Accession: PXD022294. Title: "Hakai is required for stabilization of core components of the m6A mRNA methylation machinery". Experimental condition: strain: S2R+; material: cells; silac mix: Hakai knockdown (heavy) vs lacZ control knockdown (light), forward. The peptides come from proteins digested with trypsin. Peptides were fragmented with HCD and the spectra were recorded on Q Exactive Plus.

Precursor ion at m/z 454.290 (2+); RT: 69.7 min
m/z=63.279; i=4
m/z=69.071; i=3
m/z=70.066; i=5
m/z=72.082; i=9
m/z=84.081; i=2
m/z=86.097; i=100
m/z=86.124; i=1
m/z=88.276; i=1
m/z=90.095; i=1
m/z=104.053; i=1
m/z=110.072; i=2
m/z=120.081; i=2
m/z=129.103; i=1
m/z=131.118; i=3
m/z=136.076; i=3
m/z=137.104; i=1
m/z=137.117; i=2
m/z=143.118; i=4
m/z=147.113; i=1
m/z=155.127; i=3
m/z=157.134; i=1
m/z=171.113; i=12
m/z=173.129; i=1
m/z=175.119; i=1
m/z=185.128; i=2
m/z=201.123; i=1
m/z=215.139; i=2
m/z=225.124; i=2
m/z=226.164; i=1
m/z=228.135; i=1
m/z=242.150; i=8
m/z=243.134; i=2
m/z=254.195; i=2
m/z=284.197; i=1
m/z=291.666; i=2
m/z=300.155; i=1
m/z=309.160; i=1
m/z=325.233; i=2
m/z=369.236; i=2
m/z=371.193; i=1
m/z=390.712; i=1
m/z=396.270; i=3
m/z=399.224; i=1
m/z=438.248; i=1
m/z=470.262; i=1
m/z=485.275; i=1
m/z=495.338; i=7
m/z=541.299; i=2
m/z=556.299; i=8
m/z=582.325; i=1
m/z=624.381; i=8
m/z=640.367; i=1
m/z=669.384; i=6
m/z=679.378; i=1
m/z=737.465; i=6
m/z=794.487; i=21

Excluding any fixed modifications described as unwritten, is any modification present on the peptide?
Yes. Modification list: a heavy SILAC label on K8.

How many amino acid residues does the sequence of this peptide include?
Number of residues: 8.

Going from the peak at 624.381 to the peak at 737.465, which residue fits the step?
A residue mass of 113.084, that of leucine or isoleucine (L/I), matches the observed gap of 113.084.

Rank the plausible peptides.
LGLENLLK[+8.0142] [99%]

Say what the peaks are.
* 86.10 = immonium L/I
* 137.12 = y1-H2O+
* 143.12 = a2+
* 155.13 = y1+
* 171.11 = b2+
* 215.14 = LE-CO internal
* 225.12 = LE-H2O internal
* 228.14 = NL internal
* 243.13 = LE internal
* 284.20 = b3+
* 300.16 = GLE internal
* 369.24 = y6++
* 470.26 = LENL internal
* 495.34 = y4+
* 624.38 = y5+
* 640.37 = b6+
* 737.47 = y6+
* 794.49 = y7+

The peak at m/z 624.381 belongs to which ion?
m/z 624.381 is assigned as y5+, that is, the last 5 residues (ENLLK), charge 1+.